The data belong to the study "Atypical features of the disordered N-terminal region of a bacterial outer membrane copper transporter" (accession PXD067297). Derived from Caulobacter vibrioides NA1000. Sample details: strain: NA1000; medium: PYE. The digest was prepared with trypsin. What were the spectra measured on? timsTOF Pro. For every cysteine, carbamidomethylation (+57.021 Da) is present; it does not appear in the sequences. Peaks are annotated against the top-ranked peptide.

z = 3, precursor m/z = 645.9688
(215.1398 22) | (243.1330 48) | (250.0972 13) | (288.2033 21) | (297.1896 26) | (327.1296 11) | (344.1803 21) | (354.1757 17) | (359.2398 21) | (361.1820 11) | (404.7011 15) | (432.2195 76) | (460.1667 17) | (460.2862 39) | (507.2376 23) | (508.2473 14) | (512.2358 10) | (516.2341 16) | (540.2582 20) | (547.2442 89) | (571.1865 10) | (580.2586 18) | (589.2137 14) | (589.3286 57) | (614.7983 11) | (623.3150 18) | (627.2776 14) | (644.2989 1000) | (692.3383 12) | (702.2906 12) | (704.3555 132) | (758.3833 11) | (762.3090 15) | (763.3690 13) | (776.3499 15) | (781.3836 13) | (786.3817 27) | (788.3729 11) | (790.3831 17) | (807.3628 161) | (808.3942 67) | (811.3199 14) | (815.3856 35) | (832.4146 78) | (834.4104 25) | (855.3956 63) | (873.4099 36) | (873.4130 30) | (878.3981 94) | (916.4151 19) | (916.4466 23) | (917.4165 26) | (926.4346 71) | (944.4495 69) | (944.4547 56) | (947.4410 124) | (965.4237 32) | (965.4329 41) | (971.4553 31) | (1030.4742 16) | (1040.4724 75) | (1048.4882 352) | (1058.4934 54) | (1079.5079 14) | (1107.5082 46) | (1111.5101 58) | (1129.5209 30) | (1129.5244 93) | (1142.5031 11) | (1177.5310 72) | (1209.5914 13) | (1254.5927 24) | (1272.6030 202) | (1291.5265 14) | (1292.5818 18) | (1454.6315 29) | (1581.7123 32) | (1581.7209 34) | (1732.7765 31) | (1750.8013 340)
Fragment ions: 297.19 (int PAK) | 327.13 (int PND) | 354.18 (b4) | 361.18 (y3) | 404.70 (b8^2+) | 432.22 (y4) | 547.24 (y5) | 623.32 (int PAKPND) | 627.28 (y6-NH3) | 644.30 (y6) | 790.38 (b8-H2O) | 807.36 (y7) | 808.39 (b8) | 878.40 (y8) | 965.43 (y9) | 971.46 (b9) | 1040.47 (b10-H2O) | 1058.49 (b10) | 1111.51 (b11-H2O) | 1129.52 (b11) | 1292.58 (b12) | 1732.78 (y16-H2O) | 1750.80 (y16)
Proposed peptide: NAPAKPNDYSAYPDAEGR 99%
Modifications: none | Error: +4.5 ppm | Matched intensity: 51% | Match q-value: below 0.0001 | Order not fixed by the main ion series: N1-A2, P3-A4, K5-D8, E16-R18
Another precursor seems to contribute: LETDQDETAIR [z=2] - 243.13 (b2) | 288.20 (y2) | 344.18 (b3) | 359.24 (y3) | 460.29 (y4) | 589.33 (y5) | 702.29 (b6) | 704.36 (y6) | 832.41 (y7) | 947.44 (y8) | 1048.49 (y9) | 1177.53 (y10)